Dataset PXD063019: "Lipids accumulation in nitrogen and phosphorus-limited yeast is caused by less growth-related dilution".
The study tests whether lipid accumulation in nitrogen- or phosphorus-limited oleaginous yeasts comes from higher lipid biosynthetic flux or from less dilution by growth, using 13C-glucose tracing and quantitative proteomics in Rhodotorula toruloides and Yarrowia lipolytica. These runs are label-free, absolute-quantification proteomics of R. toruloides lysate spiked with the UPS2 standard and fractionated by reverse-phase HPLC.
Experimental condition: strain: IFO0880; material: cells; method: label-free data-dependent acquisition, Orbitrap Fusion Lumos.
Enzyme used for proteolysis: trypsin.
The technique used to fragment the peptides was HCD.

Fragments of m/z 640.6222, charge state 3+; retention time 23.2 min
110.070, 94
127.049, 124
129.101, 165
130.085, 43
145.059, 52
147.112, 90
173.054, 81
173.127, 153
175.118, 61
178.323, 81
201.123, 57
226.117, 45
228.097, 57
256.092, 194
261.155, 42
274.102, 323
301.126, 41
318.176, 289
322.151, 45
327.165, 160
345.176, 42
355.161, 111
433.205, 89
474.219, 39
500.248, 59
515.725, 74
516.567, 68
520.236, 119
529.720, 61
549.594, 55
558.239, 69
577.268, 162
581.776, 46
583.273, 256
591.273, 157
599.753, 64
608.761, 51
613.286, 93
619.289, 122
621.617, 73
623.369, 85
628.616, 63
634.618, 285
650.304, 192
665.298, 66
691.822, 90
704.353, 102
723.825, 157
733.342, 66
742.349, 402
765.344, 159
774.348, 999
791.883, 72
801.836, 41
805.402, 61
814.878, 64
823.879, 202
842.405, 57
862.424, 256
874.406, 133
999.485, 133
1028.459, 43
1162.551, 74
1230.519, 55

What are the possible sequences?
GDTVTM(+15.99)HYHGTLASN(+0.98)GNK, probability 0.95

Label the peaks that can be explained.
  110.070 immonium H
  129.101 y1-H2O
  130.085 y1-NH3
  145.059 a2
  147.112 y1
  173.054 b2
  173.127 int(TV-CO)
  201.123 int(TV)
  256.092 b3-H2O
  261.155 y2
  274.102 b3
  318.176 y3
  355.161 b4-H2O
  433.205 y4
  474.219 b5
  500.248 y10(2+)
  520.236 y5
  529.720 b9(2+)
  549.594 y15(3+)
  558.239 b10(2+)
  581.776 y11(2+)
  583.273 y16(3+)
  591.273 y6
  599.753 b11-H2O(2+)
  608.761 b11(2+)
  619.289 parent-CH4SO(3+)
  621.617 y17(3+)
  634.618 parent-H2O(3+)
  650.304 y12(2+)
  665.298 b12(2+)
  691.822 y13-CH4SO(2+)
  704.353 y7
  723.825 y13(2+)
  742.349 y14-CH4SO(2+)
  765.344 y14-H2O(2+)
  774.348 y14(2+)
  791.883 y15-CH4SO(2+)
  801.836 b15(2+)
  805.402 y8
  814.878 y15-H2O(2+)
  823.879 y15(2+)
  842.405 y16-CH4SO(2+)
  862.424 y9
  874.406 y16(2+)
  999.485 y10
  1162.551 y11